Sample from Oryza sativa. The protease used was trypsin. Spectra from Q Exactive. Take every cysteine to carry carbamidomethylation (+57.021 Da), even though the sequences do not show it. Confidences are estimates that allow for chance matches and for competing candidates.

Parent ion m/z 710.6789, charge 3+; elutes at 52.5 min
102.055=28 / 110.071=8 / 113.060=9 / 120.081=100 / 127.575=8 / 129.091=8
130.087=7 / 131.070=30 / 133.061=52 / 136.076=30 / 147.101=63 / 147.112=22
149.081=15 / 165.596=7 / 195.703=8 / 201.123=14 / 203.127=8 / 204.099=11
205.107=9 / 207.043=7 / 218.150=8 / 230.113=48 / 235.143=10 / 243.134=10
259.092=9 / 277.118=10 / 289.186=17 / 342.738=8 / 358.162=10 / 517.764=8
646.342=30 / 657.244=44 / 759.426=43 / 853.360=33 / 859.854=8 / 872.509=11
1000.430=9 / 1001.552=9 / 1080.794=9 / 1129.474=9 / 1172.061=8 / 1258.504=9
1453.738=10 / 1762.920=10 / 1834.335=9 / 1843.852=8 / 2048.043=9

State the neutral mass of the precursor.
First m/z − 1.00728, then × 3: 2129.015 Da.

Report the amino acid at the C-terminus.
Lysine, K.

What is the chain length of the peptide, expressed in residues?
Peptide length = 19 residues.

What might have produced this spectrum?
TSTDHDPVFEELLDEIAAK, 99%

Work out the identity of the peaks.
147.112: y1, 218.150: y2, 289.186: y3, 646.342: y6, 759.426: y7, 872.509: y8, 1001.552: y9, 657.244: b6, 853.360: b8, 1000.430: b9, 1129.474: b10, 1258.504: b11, 130.087: y1-NH3, 201.123: y2-NH3, 243.134: internal-EL, 259.092: internal-EE, 277.118: internal-FE, 358.162: internal-LDE, 102.055: imm. E, 110.071: imm. H, 120.081: imm. F

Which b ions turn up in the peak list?
b6, b8, b9, b10 and b11.

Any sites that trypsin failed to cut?
No.